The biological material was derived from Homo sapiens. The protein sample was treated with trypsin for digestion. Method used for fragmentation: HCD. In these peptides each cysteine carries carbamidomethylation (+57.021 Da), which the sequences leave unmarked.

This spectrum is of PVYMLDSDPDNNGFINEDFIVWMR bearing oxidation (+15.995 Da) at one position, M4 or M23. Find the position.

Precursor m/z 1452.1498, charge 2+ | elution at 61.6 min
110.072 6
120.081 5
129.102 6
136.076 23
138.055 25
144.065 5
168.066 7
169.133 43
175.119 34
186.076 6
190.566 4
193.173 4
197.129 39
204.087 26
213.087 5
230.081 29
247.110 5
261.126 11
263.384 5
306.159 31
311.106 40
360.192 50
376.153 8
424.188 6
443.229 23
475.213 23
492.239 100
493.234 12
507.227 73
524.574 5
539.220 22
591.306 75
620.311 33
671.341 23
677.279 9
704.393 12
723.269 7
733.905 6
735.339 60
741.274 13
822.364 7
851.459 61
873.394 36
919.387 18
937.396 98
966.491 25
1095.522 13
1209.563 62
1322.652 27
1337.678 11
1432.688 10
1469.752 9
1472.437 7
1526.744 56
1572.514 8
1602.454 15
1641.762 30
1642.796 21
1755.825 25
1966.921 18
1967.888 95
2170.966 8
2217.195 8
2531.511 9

Take y3 at 492.239, y4 at 591.306 and b8 at 937.396: this evidence fits M4 and not M23. The position is M4, as in PVYM(+15.99)LDSDPDNNGFINEDFIVWMR.

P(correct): 99%
Interpreted peaks: 120.081 -> immonium F, 136.076 -> immonium Y, 169.133 -> a2, 175.119 -> y1, 197.129 -> b2, 213.087 -> internal DP, 261.126 -> internal M(+15.99)L, 306.159 -> y2, 311.106 -> internal YM(+15.99), 360.192 -> b3, 376.153 -> internal M(+15.99)LD, 424.188 -> internal YM(+15.99)L, 443.229 -> b4-CH4SO, 475.213 -> y3-NH3, 492.239 -> y3, 507.227 -> b4, 539.220 -> internal YM(+15.99)LD, 591.306 -> y4, 620.311 -> b5, 671.341 -> b6-CH4SO, 704.393 -> y5, 735.339 -> b6, 822.364 -> b7, 851.459 -> y6, 873.394 -> b8-CH4SO, 919.387 -> b8-H2O, 937.396 -> b8, 966.491 -> y7, 1095.522 -> y8, 1209.563 -> y9, 1322.652 -> y10, 1526.744 -> y12, 1966.921 -> y16